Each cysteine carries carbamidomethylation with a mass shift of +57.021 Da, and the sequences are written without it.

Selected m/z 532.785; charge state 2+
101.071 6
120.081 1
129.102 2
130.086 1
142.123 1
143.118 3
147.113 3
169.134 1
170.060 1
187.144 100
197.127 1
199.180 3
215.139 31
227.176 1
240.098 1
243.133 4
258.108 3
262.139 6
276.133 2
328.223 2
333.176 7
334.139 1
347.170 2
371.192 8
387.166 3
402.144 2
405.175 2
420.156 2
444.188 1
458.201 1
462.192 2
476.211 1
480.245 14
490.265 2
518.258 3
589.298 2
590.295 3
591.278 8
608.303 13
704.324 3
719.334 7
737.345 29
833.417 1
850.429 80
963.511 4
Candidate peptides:
1. TLLEQFADK [very high, 99%]
Modifications: none
Chemical formula: C48H77N11O16
Calculated mass: 1063.5550 Da
Explained intensity: 94%
Peak assignments:
immonium Q: 101.071
immonium F: 120.081
y1-H2O: 129.102
y1-NH3: 130.086
y1: 147.113
a2: 187.144
b2-H2O: 197.127
internal-LL-CO: 199.180
b2: 215.139
internal-LL: 227.176
internal-EQ-H2O: 240.098
internal-LE: 243.133
internal-EQ: 258.108
y2: 262.139
internal-QF: 276.133
b3: 328.223
y3: 333.176
internal-FAD: 334.139
internal-QFA: 347.170
internal-LEQ: 371.192
internal-EQF-H2O: 387.166
internal-EQF: 405.175
internal-EQFA: 476.211
y4: 480.245
internal-LEQF: 518.258
y5-H2O: 590.295
y5-NH3: 591.278
y5: 608.303
y6-H2O: 719.334
y6: 737.345
y7: 850.429
y8: 963.511

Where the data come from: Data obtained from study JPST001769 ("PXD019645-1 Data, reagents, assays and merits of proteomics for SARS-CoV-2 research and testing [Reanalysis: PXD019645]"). Digestion protease: trypsin. Measured on Orbitrap Fusion Lumos.